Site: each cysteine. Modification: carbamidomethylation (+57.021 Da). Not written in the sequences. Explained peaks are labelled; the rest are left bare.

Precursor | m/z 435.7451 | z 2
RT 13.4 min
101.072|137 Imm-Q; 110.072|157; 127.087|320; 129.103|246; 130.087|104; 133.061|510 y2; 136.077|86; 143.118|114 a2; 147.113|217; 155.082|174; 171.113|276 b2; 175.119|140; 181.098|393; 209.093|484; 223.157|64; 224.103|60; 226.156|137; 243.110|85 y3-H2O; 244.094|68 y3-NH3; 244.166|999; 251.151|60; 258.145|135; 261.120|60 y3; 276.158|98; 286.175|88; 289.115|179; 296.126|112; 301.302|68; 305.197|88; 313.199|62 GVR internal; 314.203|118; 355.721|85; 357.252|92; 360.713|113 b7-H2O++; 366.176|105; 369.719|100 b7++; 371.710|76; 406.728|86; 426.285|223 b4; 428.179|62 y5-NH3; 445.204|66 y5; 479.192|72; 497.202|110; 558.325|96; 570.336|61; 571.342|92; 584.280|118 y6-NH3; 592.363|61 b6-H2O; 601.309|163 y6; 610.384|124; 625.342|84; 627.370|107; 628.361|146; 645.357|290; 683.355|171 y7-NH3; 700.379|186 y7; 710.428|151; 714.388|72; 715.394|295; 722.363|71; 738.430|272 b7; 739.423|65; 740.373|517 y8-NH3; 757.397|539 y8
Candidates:
- LGVRPSQGG, 99%
PTMs: none
Formula: C36H63N13O12
Calculated monoisotopic mass: 869.4719 Da
Precursor mass error: +4.3 ppm
Share of listed intensity explained: 36%
Backbone bonds with an ion: 6 of 8
Specificity: one end was not made by the enzyme

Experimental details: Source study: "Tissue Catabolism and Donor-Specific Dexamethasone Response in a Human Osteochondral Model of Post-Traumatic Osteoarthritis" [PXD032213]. Sample species: Homo sapiens. Sample conditions: material: articular cartilage; clinical group: normal (Collins grade 0-1); treatment: no treatment; time: 21 days culture; medium: low-glucose phenol red-free DMEM. Digestion: trypsin. Note that the data were acquired on Q Exactive HF-X with HCD fragmentation.